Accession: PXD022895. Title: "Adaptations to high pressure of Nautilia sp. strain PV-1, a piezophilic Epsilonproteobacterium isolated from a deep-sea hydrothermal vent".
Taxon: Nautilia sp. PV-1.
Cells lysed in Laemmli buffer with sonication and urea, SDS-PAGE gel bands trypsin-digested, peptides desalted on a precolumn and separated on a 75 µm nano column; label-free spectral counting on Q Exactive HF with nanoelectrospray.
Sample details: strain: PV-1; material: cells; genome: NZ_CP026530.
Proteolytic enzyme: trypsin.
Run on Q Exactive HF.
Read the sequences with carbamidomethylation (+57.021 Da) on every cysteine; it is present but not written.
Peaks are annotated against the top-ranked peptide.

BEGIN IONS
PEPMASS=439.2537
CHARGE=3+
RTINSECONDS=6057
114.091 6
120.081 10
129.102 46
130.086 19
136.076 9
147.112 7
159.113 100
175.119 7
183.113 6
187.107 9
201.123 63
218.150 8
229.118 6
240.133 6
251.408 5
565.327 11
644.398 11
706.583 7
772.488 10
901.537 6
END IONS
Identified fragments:
| m/z | ion |
|---|---|
| 147.112 | y1 |
| 218.150 | y2 |
| 644.398 | y6 |
| 772.488 | y7 |
| 901.537 | y8 |
| 565.327 | y10++ |
| 187.107 | b2 |
| 129.102 | y1-H2O |
| 130.086 | y1-NH3 |
| 201.123 | y2-NH3 |
| 159.113 | a2 |
| 229.118 | int DL |
Likeliest peptide: SVDLEKLELAAK
Confidence: very high
PTMs: none
Chemical formula: C58H102N14O20
Calculated monoisotopic mass: 1314.7395 Da
Mass error: -0.2 ppm
Share of listed intensity explained: 84%
Backbone bonds with an ion: 6 of 11
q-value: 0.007
Order not fixed by the main ion series: S1-V2, D3-L4, L7-A10